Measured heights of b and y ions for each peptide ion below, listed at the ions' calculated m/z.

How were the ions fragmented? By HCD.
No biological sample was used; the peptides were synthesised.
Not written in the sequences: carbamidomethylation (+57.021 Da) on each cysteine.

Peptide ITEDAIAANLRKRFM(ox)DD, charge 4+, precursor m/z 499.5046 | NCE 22
(134.045 5) = y1
(215.139 20) = b2
(451.563 10) = y11^3+
(489.258 10) = y12^3+
(530.246 20) = b5
(551.279 5) = y14^3+
(594.293 45) = y15^3+
(627.976 100) = y16^3+
(641.322 20) = y10^2+
(676.841 80) = y11^2+
(733.383 15) = y12^2+
(768.901 10) = y13^2+
(826.415 20) = y14^2+

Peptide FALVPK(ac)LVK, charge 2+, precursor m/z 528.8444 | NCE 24
(147.113 2) = y1
(219.113 42) = b2
(313.715 7) = y5^2+
(332.197 39) = b3
(419.792 5) = y7^2+
(431.265 13) = b4
(626.424 100) = y5
(725.492 31) = y6
(838.576 56) = y7
(909.613 10) = y8

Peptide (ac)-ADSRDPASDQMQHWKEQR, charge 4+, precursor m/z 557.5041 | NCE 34
(175.119 15) = y1
(229.082 3) = b2
(294.125 6) = b5^2+
(303.178 31) = y2
(342.651 15) = b6^2+
(373.701 3) = y5^2+
(424.208 2) = y9^3+
(432.220 17) = y3
(442.230 20) = y6^2+
(462.551 2) = y10^3+
(472.215 6) = b4
(491.561 3) = y11^3+
(506.260 5) = y7^2+
(547.591 3) = y13^3+
(560.315 26) = y4
(571.780 27) = y8^2+
(587.242 100) = b5
(635.809 20) = y9^2+
(637.967 3) = y15^3+
(642.280 9) = b16^3+
(666.978 25) = y16^3+
(684.295 25) = b6
(693.323 29) = y10^2+
(705.320 54) = y17^3+
(736.839 72) = y11^2+
(746.394 38) = y5
(755.332 21) = b7
(772.357 9) = y12^2+
(820.884 5) = y13^2+
(842.364 5) = b8
(883.453 23) = y6
(957.391 3) = b9
(1011.512 10) = y7
(1142.552 4) = y8